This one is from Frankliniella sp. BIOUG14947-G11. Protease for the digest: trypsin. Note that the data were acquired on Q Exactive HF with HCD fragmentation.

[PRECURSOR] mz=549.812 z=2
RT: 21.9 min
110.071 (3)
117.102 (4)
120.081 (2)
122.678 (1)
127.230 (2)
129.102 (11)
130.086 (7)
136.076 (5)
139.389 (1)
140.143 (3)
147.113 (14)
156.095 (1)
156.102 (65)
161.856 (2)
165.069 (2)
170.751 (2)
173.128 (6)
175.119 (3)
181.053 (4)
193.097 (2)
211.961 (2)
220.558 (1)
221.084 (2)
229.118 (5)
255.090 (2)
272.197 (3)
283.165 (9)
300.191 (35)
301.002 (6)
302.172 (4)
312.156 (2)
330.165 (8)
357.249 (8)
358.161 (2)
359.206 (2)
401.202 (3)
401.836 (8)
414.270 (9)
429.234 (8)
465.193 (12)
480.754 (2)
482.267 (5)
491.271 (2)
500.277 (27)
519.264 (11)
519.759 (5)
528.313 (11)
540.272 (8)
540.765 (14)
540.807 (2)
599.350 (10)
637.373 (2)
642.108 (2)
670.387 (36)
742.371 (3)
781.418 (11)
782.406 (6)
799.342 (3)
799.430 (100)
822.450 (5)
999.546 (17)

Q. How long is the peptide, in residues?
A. Number of residues: 10.

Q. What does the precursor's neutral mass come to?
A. From (m/z − 1.00728) × 2 we get 1097.609 Da.

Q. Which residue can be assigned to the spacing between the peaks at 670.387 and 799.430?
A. The residue matching the gap of 129.043 is glutamate (E), residue mass 129.043.

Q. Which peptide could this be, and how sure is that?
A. VK(lac)EAANGPLK
How sure: very likely, 90%
Runners-up: nothing close

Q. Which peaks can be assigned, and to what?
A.
mz,ion
129.102,y1-H2O
130.086,y1-NH3
147.113,y1
272.197,a2
283.165,b2-NH3
300.191,b2
302.172,internal K(lac)E-CO
312.156,internal K(lac)E-H2O
330.165,internal K(lac)E
357.249,y3
401.202,internal K(lac)EA
414.270,y4
429.234,b3
491.271,y9-H2O++
528.313,y5
540.807,precursor-H2O++
599.350,y6
670.387,y7
742.371,b7
781.418,y8-H2O
782.406,y8-NH3
799.430,y8
999.546,y9

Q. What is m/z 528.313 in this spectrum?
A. The identity of the m/z 528.313 peak is y5: the last 5 residues (NGPLK), charge 1+.

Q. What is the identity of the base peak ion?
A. Identity of m/z 799.430: y8 - the last 8 residues (EAANGPLK), charge 1+.